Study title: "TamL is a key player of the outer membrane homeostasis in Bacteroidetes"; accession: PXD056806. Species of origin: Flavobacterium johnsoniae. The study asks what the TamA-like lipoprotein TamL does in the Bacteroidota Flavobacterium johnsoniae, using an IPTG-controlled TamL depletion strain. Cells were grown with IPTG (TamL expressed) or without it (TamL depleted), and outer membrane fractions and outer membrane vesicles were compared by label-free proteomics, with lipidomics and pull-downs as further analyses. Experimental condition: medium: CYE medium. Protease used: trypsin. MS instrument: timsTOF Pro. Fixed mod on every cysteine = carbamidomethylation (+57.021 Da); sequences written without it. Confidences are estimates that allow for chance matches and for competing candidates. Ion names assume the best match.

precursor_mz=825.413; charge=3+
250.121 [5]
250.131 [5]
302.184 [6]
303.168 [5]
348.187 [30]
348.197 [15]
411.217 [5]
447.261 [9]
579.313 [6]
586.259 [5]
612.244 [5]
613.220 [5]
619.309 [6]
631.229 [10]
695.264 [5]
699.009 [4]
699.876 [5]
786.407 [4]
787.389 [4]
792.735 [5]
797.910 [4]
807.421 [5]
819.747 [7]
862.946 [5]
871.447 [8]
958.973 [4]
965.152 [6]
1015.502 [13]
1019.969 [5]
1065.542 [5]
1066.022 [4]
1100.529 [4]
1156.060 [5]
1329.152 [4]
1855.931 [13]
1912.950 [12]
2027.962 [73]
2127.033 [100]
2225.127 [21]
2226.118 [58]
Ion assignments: -
Candidates: no confident match
Observed mass: 2473.217 Da